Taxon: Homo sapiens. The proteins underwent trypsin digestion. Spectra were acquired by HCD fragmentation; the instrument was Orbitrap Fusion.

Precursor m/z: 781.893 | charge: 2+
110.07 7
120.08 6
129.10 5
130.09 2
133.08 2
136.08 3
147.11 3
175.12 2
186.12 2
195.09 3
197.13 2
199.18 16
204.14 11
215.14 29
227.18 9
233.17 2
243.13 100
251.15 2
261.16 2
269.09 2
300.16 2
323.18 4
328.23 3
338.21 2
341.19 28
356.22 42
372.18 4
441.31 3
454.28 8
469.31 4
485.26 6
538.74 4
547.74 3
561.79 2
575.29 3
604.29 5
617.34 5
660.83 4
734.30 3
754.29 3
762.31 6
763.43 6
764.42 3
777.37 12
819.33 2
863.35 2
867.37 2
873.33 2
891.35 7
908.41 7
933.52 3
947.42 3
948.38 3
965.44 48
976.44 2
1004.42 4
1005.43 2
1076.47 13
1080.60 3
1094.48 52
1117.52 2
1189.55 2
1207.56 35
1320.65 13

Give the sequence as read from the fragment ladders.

The precursor's neutral mass is 1561.771 Da, given m/z 781.893 and charge 2+.

y fragments, read from the C-terminus, starting with one water and one proton (19.018):
y1 147.11: +128.09 = K
y2 204.14: +57.03 = G
y3 341.19: +137.05 = H
y4 454.28: +113.09 = L/I
y5 617.34: +163.06 = Y
y6 777.37: +160.03 = C(+57.02)
y7 908.41: +131.04 = M
y8 965.44: +57.03 = G
y9 1094.48: +129.04 = E
y10 1207.56: +113.08 = L/I
y11 1320.65: +113.09 = L/I
Subtract the last y ion from the whole peptide (MH+): 242.13 = tentatively E + L/I, or K + N, order unknown

Here is the b series, read from the N-terminus and starting from a proton (1.007):
b2 243.13: +242.12 = tentatively E + L/I, or K + N, order unknown
b3 356.22: +113.09 = L/I
b4 469.31: +113.09 = L/I

Together the steps give <242.12>LLEGMC[Carbamidomethyl]YLHGK, with each open stretch written as its mass. Any L could be I.

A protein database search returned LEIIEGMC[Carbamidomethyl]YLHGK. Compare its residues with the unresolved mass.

Gap 242.12 -> LE (242.127)
The whole peptide comes to 1561.763 Da, against 1561.771 measured.

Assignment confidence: 99%
Fragment assignments:
  110.07 imm(H)
  129.10 y1-H2O
  130.09 y1-NH3
  136.08 imm(Y)
  147.11 y1
  186.12 y2-H2O
  195.09 internal-HG
  199.18 internal-II-CO
  204.14 y2
  215.14 a2
  227.18 internal-II
  243.13 b2
  251.15 internal-LH
  300.16 internal-IEG
  323.18 y3-H2O
  328.23 a3
  338.21 b3-H2O
  341.19 y3
  356.22 b3
  441.31 a4
  454.28 y4
  469.31 b4
  485.26 internal-EIIE
  538.74 y9-H2O++
  547.74 y9++
  604.29 y10++
  617.34 y5
  660.83 y11++
  777.37 y6
  908.41 y7
  965.44 y8
  1076.47 y9-H2O
  1094.48 y9
  1189.55 y10-H2O
  1207.56 y10
  1320.65 y11